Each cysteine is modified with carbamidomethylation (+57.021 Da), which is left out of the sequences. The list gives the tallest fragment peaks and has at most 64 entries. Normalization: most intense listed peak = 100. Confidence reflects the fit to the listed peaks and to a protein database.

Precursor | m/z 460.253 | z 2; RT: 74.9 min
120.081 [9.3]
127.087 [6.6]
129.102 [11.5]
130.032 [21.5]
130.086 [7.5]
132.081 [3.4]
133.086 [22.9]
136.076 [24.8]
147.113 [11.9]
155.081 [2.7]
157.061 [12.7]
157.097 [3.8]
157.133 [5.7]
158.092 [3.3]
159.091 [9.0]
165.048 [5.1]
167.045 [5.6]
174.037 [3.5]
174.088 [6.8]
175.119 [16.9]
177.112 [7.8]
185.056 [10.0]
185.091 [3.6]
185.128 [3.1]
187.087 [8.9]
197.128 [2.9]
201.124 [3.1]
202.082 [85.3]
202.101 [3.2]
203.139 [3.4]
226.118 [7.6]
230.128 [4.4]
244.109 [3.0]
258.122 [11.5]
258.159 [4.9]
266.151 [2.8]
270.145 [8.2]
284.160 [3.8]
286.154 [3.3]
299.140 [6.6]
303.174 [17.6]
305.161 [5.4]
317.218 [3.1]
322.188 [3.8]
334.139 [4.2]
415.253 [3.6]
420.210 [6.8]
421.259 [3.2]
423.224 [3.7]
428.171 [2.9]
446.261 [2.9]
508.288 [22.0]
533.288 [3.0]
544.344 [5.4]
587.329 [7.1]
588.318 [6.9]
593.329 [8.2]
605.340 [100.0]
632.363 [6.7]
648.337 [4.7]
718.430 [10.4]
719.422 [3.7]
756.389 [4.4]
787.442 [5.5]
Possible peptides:
* SNLPSVFR, probability 99%
Modified residues: none
Elemental formula: C41H66N12O12
Intensity explained: 51%
Observed mass: 918.491 Da
Residues whose order the peaks leave open: S1-N2
Ions assigned:
605.34 → y5
202.08 → b2
508.29 → y4
303.17 → y5++
175.12 → y1
718.43 → y6
185.06 → b2-NH3
120.08 → imm(F)
587.33 → y5-H2O
588.32 → y5-NH3
174.09 → a2
305.16 → y2-NH3
157.10 → internal PS-CO
284.16 → internal PSV
322.19 → y2
185.09 → internal PS
158.09 → y1-NH3
421.26 → y3
266.15 → internal PSV-H2O

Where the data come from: For digestion, trypsin was used. Acquired on Q Exactive with HCD.